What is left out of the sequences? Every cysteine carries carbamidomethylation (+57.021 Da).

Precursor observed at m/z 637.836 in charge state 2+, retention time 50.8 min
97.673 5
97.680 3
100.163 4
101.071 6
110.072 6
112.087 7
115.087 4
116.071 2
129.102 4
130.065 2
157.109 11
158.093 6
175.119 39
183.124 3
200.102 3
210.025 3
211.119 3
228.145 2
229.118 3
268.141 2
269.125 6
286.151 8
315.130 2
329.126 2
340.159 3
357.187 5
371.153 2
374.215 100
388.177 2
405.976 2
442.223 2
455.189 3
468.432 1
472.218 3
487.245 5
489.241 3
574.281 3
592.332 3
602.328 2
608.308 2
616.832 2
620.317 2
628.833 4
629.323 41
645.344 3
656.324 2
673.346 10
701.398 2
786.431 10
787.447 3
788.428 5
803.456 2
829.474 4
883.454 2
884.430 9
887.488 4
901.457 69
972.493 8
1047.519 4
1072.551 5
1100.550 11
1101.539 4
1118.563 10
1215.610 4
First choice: RACVSVLDAQR
Probability correct: 99%
PTMs: only the fixed ones
Elemental formula: C51H91N19O17S
Calculated monoisotopic mass: 1273.6561 Da
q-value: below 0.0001
Residues whose order the peaks leave open: none
Marked peaks: 101.071 = imm Q, 112.087 = imm R-NH3, 157.109 = y1-H2O, 158.093 = y1-NH3, 175.119 = y1, 200.102 = AQ internal, 211.119 = b2-NH3, 228.145 = b2, 229.118 = LD internal, 286.151 = y2-NH3, 315.130 = DAQ internal, 357.187 = y3-NH3, 371.153 = b3-NH3, 374.215 = y3, 388.177 = b3, 442.223 = b8-H2O 2+, 472.218 = y4-NH3, 487.245 = b4, 489.241 = y4, 574.281 = b5, 602.328 = y5, 628.833 = precursor-H2O 2+, 629.323 = precursor-NH3 2+, 656.324 = b6-NH3, 673.346 = b6, 701.398 = y6, 786.431 = b7, 788.428 = y7, 883.454 = b8-H2O, 884.430 = b8-NH3, 887.488 = y8, 901.457 = b8, 972.493 = b9, 1047.519 = y9, 1072.551 = a10, 1100.550 = b10, 1101.539 = y10-NH3, 1118.563 = y10

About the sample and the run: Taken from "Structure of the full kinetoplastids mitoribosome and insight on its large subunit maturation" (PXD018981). Species listed for the study: Leishmania tarentolae and Trypanosoma cruzi cruzi. Digestion was done with trypsin. Fragment spectra were generated by HCD and measured on Q Exactive.